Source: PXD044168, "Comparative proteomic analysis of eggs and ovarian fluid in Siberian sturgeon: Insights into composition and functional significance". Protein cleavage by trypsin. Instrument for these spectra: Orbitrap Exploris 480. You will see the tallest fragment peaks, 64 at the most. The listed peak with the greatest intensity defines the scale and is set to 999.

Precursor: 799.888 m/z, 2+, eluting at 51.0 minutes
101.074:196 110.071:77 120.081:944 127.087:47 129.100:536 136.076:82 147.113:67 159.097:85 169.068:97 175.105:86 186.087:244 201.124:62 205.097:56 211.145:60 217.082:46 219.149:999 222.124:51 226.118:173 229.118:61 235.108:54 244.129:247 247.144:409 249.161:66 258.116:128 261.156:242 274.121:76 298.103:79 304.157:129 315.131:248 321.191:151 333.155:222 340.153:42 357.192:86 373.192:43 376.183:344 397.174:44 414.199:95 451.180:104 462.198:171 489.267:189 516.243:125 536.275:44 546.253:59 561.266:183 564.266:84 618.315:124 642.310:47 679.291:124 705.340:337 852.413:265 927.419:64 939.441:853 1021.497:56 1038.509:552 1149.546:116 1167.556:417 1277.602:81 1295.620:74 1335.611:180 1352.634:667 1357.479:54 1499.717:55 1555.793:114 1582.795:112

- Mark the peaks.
  261.16: y2, 376.18: y3, 489.27: y4, 618.32: y5, 705.34: y6, 852.41: y7, 939.44: y8, 1038.51: y9, 1167.56: y10, 1295.62: y11, 1352.63: y12, 1499.72: y13, 247.14: b2, 561.27: b5, 244.13: y2-NH3, 1021.50: y9-NH3, 1149.55: y10-H2O, 1277.60: y11-H2O, 1335.61: y12-NH3, 219.15: a2, 186.09: internal GQ, 201.12: internal EV-CO, 205.10: internal FG, 217.08: internal SE, 229.12: internal EV, 235.11: internal SF, 315.13: internal GQE, 333.16: internal FGQ, 414.20: internal GQEV, 451.18: internal SFSE, 462.20: internal FGQE, 120.08: immonium F

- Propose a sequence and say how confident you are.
  1. VFGQEVSFSEIDKN - 99%

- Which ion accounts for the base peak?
  Ion a2 is the peak at m/z 219.149: the first 2 residues (VF), charge 1+, minus CO.

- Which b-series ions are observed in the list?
  b2 and b5.

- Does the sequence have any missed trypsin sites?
  The count is 1, after K13.

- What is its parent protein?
  Vitellogenin (EOD39_12989, A0A662YPP2, Acipenser ruthenus), residues 729 to 742.